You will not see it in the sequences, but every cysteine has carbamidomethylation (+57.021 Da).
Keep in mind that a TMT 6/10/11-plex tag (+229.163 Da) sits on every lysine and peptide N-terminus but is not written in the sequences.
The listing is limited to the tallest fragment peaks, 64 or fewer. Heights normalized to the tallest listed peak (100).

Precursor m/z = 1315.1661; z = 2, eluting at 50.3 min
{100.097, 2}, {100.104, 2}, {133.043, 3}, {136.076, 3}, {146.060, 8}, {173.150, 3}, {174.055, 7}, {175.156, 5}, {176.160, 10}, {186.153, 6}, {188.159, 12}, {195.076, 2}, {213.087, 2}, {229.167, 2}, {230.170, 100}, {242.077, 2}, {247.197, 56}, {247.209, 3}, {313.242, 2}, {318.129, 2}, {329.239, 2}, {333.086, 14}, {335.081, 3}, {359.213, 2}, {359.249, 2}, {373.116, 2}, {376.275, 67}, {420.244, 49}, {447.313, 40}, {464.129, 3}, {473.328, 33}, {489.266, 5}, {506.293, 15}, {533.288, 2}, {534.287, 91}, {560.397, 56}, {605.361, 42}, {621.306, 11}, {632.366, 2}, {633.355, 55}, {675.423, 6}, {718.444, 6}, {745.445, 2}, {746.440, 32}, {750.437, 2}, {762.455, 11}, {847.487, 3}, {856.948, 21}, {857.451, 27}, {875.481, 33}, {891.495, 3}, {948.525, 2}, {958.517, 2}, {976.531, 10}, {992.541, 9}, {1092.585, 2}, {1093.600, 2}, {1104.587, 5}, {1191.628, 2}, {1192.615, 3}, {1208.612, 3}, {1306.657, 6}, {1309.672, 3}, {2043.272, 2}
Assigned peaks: 230.170 (tag ion), 318.129 (int SET), 359.249 (y1-17), 376.275 (y1), 420.244 (b1), 447.313 (y2), 506.293 (a2), 534.287 (b2), 560.397 (y3), 605.361 (a3), 633.355 (b3), 675.423 (y4), 718.444 (a4), 746.440 (b4), 762.455 (y5), 847.487 (a5), 875.481 (b5), 891.495 (y6), 958.517 (b6-18), 976.531 (b6), 992.541 (y7), 1104.587 (b7), 1191.628 (b8), 1208.612 (y9), 1306.657 (prec-17^2), 1309.672 (y10)
Ranked matches: {"W[Trp->Kynurenin]NVLETQSETSETESDIAK": 0.90}
Modified residues: oxidation to kynurenine on W1
Chemical formula: C106[13C]8H183N25[15N]2O43
Calculated mass: 2628.3172 Da
Matched intensity: 71%
Bond coverage: 17 of 18
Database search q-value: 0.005
Species: Mus musculus
Precursor neutral mass: 2628.318 Da

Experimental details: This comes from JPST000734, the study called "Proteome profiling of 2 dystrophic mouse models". The analysed material came from Mus musculus. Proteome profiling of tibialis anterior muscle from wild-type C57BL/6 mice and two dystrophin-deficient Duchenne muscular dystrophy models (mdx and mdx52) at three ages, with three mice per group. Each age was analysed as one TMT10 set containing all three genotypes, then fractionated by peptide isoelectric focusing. Conditions of this sample: strain: C57BL/6 background; material: tibialis anterior muscle; health: mixed: healthy and Duchenne muscular dystrophy models; time: 16 weeks of age; multiplexed genotypes: wild type, mdx, mdx52 (3 mice each); fraction: IEF fraction 15. The digestion used trypsin. Mass spectrometer Q Exactive, fragmentation HCD.